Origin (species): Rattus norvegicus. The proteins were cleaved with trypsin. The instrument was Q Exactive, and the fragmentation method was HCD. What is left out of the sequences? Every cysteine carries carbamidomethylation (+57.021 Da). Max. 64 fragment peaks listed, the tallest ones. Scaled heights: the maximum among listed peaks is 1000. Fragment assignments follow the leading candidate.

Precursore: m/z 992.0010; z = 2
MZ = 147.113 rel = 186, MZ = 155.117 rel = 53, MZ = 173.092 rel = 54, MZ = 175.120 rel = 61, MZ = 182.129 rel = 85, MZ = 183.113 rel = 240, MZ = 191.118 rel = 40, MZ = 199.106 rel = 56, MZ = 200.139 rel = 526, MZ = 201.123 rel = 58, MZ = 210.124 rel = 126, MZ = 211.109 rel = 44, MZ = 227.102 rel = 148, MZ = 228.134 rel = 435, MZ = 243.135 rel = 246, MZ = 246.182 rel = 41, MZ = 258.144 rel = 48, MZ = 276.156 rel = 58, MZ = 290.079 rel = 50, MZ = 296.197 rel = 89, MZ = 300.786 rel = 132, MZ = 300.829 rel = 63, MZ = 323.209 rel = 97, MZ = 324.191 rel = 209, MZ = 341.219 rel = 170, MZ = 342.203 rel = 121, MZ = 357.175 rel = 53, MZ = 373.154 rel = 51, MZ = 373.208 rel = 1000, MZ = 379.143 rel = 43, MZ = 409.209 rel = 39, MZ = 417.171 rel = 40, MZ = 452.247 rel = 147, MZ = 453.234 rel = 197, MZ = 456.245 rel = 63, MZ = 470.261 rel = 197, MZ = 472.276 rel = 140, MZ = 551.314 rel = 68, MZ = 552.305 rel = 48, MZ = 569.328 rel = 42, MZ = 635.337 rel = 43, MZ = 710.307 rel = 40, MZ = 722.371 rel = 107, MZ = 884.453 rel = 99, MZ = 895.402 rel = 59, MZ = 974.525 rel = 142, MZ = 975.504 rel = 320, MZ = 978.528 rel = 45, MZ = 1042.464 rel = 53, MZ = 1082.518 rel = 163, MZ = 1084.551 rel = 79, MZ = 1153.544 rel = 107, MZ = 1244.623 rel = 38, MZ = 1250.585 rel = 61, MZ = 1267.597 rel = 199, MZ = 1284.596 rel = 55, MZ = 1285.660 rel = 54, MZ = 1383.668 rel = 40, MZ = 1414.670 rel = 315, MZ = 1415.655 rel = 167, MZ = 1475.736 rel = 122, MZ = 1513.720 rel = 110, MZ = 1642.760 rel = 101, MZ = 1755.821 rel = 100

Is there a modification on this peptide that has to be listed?
Modifications to report: none.

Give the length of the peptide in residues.
Residue count: 17.

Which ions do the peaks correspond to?
147.113 [y1]; 183.113 [internal-LS-H2O]; 199.106 [internal-PE-CO]; 200.139 [a2]; 201.123 [internal-LS]; 210.124 [b2-H2O]; 211.109 [b2-NH3]; 227.102 [internal-PE]; 228.134 [b2]; 243.135 [internal-IE]; 258.144 [y2-H2O]; 276.156 [y2]; 323.209 [b3-H2O]; 324.191 [b3-NH3]; 341.219 [b3]; 342.203 [internal-VIE]; 373.208 [y3]; 452.247 [b4-H2O]; 453.234 [b4-NH3]; 470.261 [b4]; 472.276 [y4]; 551.314 [b5-H2O]; 552.305 [b5-NH3]; 569.328 [b5]; 635.337 [y5]; 722.371 [y6]; 884.453 [b8-NH3]; 1082.518 [y9]; 1153.544 [y10]; 1267.597 [y11]; 1414.670 [y12]; 1513.720 [y13]

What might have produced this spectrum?
QVIEVFNASCLSYVPEK
Confidence: 0.99